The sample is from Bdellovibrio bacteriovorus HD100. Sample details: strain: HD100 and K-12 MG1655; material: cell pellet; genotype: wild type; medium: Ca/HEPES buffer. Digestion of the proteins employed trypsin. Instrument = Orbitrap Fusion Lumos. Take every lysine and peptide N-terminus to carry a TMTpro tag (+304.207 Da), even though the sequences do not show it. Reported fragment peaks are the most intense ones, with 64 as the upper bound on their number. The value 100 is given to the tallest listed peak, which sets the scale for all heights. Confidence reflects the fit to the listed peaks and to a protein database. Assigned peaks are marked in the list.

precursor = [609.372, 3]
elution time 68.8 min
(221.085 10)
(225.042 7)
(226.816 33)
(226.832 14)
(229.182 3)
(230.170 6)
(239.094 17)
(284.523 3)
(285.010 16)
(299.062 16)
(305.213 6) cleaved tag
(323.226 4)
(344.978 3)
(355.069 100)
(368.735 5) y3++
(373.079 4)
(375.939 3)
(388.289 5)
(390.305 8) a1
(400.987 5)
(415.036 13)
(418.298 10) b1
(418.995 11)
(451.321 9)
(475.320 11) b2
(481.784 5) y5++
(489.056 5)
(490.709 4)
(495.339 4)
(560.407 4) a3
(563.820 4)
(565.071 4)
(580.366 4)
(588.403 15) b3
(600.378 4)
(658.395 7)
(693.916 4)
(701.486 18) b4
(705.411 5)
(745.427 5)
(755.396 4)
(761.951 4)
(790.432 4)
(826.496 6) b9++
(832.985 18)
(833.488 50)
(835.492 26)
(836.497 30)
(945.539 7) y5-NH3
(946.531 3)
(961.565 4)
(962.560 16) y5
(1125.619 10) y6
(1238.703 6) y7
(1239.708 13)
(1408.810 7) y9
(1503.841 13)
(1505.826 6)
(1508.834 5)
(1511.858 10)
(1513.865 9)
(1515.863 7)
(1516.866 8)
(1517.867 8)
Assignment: LGILYPEKER, very high, 99%
Modifications: only the fixed ones
Chemical formula: C72[13C]14H142N16[15N]4O22
Bonds covered: 7 of 9
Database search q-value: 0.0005
Protein match: Ribosomal RNA large subunit methyltransferase K/L-like methyltransferase domain-containing protein (Bd2362, Q6MKM6)
Protein positions: 353-362
Species: Bdellovibrio bacteriovorus
Precursor neutral mass: 1825.094 Da